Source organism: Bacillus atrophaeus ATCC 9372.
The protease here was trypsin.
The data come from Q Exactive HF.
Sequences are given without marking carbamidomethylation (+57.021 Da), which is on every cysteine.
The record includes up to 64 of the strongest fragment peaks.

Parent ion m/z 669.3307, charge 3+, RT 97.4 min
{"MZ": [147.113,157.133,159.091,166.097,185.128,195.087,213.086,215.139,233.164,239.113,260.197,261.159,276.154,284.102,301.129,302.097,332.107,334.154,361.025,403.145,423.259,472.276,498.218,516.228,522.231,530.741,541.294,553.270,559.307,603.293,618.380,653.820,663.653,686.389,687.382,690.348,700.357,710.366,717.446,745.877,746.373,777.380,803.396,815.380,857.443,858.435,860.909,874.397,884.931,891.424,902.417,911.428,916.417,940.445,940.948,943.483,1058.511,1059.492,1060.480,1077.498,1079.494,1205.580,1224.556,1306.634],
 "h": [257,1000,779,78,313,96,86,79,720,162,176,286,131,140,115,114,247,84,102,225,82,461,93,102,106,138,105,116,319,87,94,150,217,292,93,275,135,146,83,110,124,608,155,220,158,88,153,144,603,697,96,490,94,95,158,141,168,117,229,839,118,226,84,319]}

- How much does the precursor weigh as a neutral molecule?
  Neutral mass: 2004.970 Da; formula: (m/z − 1.00728) × 3.

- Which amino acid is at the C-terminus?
  K, that is, lysine.

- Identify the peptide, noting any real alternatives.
  ALTDDALTFDKDNYYIK
How sure: 99%
Alternatives: none in contention

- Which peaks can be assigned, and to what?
  147.113 is y_1, 157.133 is a_2, 185.128 is b_2, 260.197 is y_2, 302.097 is DDA internal, 332.107 is TDD internal, 403.145 is TDDA internal, 423.259 is y_3, 498.218 is b_5-H2O, 516.228 is b_5, 603.293 is y_9^2, 653.820 is b_12^2, 663.653 is parent-NH3^3, 700.357 is b_7, 710.366 is y_11^2, 745.877 is y_12^2, 746.373 is y_12^2 13C, 803.396 is y_13^2, 815.380 is y_6, 860.909 is y_14^2, 902.417 is y_15-H2O^2, 911.428 is y_15^2, 943.483 is y_7, 1058.511 is y_8, 1205.580 is y_9
Probably mixed in: LFWNSMSPVEK (2+), giving 261.159 is b_2, 276.154 is y_2, 472.276 is y_4, 559.307 is y_5, 690.348 is y_6, 777.380 is y_7, 891.424 is y_8, 1077.498 is y_9